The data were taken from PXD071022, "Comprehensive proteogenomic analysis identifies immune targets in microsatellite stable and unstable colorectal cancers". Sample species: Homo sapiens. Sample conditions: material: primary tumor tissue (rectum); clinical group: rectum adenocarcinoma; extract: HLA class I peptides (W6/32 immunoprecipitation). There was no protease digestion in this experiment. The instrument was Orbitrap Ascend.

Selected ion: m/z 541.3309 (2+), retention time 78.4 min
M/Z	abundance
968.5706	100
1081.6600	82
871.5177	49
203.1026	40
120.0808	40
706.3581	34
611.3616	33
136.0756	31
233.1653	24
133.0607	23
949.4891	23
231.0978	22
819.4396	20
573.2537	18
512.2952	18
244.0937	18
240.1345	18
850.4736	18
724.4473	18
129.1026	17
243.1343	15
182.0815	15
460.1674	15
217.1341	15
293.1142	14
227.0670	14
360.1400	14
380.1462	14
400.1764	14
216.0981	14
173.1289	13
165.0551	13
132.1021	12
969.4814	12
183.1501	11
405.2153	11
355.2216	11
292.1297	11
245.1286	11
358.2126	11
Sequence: LPFIVSHRL
Est. probability: 99%
Formula: C52H84N14O11
Matched intensity: 41%
Cleavages seen: 6 of 8
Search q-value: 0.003
From protein: Tripeptidyl-peptidase 2 (TPP2, P29144)
Protein's organism: Homo sapiens
Observed mass: 1080.647 Da
Stretches of unproven order: S6-R8
Fragment assignments: imm(F) (120.0808) | y(1) (132.1021) | a(2) (183.1501) | b(3) (358.2126) | y(4) (512.2952) | y(5) (611.3616) | y(6) (724.4473) | y(7) (871.5177) | y(8) (968.5706) | parent (1081.6600)